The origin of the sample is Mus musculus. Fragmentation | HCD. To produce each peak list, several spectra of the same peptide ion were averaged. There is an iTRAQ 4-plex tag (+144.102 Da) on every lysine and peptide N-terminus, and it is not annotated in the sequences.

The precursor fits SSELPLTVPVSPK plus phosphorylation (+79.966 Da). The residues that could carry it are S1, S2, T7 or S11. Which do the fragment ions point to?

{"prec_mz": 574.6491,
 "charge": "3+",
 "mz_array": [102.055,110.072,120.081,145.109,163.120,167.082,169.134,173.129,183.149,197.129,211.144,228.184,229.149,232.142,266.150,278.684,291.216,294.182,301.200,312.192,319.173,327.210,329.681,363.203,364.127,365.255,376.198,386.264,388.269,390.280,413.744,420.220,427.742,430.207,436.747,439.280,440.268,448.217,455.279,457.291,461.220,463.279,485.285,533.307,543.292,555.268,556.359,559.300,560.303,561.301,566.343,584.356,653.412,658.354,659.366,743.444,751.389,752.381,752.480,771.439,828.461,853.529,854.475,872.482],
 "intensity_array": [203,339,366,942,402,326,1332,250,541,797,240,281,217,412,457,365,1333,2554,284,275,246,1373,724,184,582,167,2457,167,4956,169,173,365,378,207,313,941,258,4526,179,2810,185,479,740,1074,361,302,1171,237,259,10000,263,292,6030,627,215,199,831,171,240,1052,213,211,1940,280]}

Modification at S11 explains y5++ at 376.198, y3 at 555.268 and y5 at 751.389; modification at T7 does not. It is S11, and not S2, that fits y5++ at 376.198, b3 at 448.217 and b4 at 561.301. Placement on S11 fits y5++ at 376.198, b3 at 448.217 and b4 at 561.301; placement on S1 does not. The modification resides on S11; written in full, SSELPLTVPVS(+79.97)PK.

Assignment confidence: secure
Assignments: 291.216 = y1 | 388.269 = y2 | 555.268 = y3 | 751.389 = y5 | 376.198 = y5++ | 232.142 = b1 | 319.173 = b2 | 448.217 = b3 | 561.301 = b4 | 658.354 = b5 | 771.439 = b6 | 872.482 = b7 | 457.291 = y3-H3PO4 | 229.149 = y3-H3PO4++ | 556.359 = y4-H3PO4 | 278.684 = y4-H3PO4++ | 653.412 = y5-H3PO4 | 327.210 = y5-H3PO4++ | 752.480 = y6-H3PO4 | 853.529 = y7-H3PO4 | 430.207 = b3-H2O | 543.292 = b4-H2O | 854.475 = b7-H2O | 420.220 = a3 | 533.307 = a4 | 743.444 = a6 | 169.134 = VP-CO internal | 183.149 = LP-CO internal | 197.129 = VP internal | 211.144 = LP internal | 294.182 = PLT-H2O internal | 312.192 = PLT internal | 364.127 = PVS(+79.97) internal | 102.055 = imm E | 145.109 = whole tag | 659.366 = b5 iso1 | 752.381 = y5 iso1